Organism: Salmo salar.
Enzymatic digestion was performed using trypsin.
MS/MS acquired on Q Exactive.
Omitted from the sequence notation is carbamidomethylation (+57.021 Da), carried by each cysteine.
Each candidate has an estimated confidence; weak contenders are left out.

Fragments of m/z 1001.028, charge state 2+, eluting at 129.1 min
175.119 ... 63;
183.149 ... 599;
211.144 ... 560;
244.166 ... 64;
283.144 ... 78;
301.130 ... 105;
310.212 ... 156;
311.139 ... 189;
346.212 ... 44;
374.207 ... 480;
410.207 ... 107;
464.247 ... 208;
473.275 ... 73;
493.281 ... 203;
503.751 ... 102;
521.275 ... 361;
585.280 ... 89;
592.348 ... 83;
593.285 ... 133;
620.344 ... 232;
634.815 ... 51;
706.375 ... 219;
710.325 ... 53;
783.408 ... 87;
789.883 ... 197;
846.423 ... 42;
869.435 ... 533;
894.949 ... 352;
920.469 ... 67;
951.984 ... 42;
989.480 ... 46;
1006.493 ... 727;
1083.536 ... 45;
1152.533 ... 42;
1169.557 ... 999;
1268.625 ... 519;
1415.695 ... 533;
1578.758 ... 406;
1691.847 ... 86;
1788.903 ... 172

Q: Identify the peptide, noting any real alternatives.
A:
#1 VLPIYFVYHYLETTSR: 99%

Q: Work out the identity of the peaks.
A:
175.119 → y(1)+
183.149 → int(LP-CO)
211.144 → int(LP)
283.144 → int(YF-CO)
301.130 → int(YH)
310.212 → b(3)+
311.139 → int(YF)
374.207 → int(PIY)
410.207 → int(YFV)
464.247 → y(4)+
503.751 → y(8)++
521.275 → int(PIYF)
585.280 → y(9)++
593.285 → y(5)+
620.344 → int(PIYFV)
634.815 → y(10)++
706.375 → y(6)+
783.408 → int(PIYFVY)
789.883 → y(12)++
846.423 → y(13)++
869.435 → y(7)+
894.949 → y(14)++
1006.493 → y(8)+
1152.533 → y(9)-NH3+
1169.557 → y(9)+
1268.625 → y(10)+
1415.695 → y(11)+
1578.758 → y(12)+
1691.847 → y(13)+
1788.903 → y(14)+

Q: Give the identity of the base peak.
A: The signal at m/z 1169.557 is annotated y(9)+: the last 9 residues (YHYLETTSR), charge 1+.

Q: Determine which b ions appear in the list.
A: b3.

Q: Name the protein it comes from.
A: Complement C5 isoform X1 (c5, A0A1S3PRG9), residues 1030 to 1045.